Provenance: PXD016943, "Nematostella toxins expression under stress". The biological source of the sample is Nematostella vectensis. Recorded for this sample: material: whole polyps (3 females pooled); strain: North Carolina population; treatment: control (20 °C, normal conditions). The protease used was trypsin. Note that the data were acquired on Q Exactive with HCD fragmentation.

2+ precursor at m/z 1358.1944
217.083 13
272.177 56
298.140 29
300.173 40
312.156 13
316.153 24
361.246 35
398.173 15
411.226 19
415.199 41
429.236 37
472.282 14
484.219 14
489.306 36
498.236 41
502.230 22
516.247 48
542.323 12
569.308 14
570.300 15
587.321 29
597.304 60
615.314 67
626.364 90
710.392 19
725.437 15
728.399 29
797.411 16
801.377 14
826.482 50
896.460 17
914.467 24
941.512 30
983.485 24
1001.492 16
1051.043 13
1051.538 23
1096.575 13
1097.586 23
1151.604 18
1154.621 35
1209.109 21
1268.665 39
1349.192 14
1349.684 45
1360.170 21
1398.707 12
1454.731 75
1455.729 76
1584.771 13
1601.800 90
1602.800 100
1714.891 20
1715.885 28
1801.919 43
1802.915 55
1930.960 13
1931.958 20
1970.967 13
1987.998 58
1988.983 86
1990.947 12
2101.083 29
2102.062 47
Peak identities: 361.25 (y3) | 489.31 (y4) | 626.36 (y5) | 725.44 (y6) | 826.48 (y7) | 941.51 (y8) | 1154.62 (y11) | 1268.67 (y12) | 1454.73 (y14) | 1601.80 (y15) | 1714.89 (y16) | 1801.92 (y17) | 1930.96 (y18) | 1988.00 (y19) | 2101.08 (y20) | 1051.04 (y20 2+) | 300.17 (b2) | 415.20 (b3) | 516.25 (b4) | 615.31 (b5) | 728.40 (b6) | 914.47 (b8) | 1001.49 (b9) | 1990.95 (b19) | 472.28 (y4-NH3) | 1584.77 (y15-NH3) | 1970.97 (y19-NH3) | 498.24 (b4-H2O) | 597.30 (b5-H2O) | 710.39 (b6-H2O) | 896.46 (b8-H2O) | 983.49 (b9-H2O) | 1096.58 (b10-H2O) | 272.18 (a2) | 587.32 (a5) | 1349.19 (prec-H2O 2+) | 1349.68 (prec-NH3 2+) | 217.08 (int DT) | 298.14 (int DTV-H2O) | 316.15 (int DTV) | 429.24 (int IDTV) | 1051.54 (y20 2+ isotope) | 1455.73 (y14 isotope) | 1602.80 (y15 isotope) | 1715.89 (y16 isotope) | 1802.92 (y17 isotope) | 1931.96 (y18 isotope)
Best match: WIDTVLGESIFGENGGVDTVHQTLK, probability 0.99
PTMs: none; Formula: C121H187N31O40; Monoisotopic mass: 2714.3552 Da; Intensity explained: 82%; Bond coverage: 18 of 24; Protein: Calponin-homology (CH) domain-containing protein (NEMVEDRAFT_v1g88915, A7RPB8); Protein positions: 33-57; Neutral mass: 2714.374 Da